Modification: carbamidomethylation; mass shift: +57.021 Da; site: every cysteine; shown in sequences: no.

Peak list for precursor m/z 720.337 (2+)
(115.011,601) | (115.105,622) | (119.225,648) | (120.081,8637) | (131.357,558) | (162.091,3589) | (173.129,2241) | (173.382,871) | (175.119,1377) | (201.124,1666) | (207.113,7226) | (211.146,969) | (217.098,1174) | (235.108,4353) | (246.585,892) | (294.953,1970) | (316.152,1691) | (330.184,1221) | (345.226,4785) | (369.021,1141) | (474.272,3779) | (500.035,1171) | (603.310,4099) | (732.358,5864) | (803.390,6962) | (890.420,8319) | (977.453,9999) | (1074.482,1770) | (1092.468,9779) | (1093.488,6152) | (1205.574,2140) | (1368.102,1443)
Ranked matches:
* FSLDSSAEEEGLR - very high
PTMs: none
Formula: C60H94N16O25
Calculated mass: 1438.6576 Da
Source protein: EEIG family member 2 (EEIG2, Q5T8I3)
Taxon: Homo sapiens
Measured neutral mass: 1438.659 Da
Residues whose order the peaks leave open: F1-S2, G11-L12
Peak annotations:
immonium F: 120.081
int(SL-CO): 173.129
y1: 175.119
int(SL): 201.124
a2: 207.113
b2-H2O: 217.098
b2: 235.108
int(SLD): 316.152
b3-H2O: 330.184
y3: 345.226
y4: 474.272
y5: 603.310
y6: 732.358
y7: 803.390
y8: 890.420
y9: 977.453
y10-H2O: 1074.482
y10: 1092.468
y11: 1205.574

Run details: This one is from Homo sapiens. Fragmentation was done with HCD.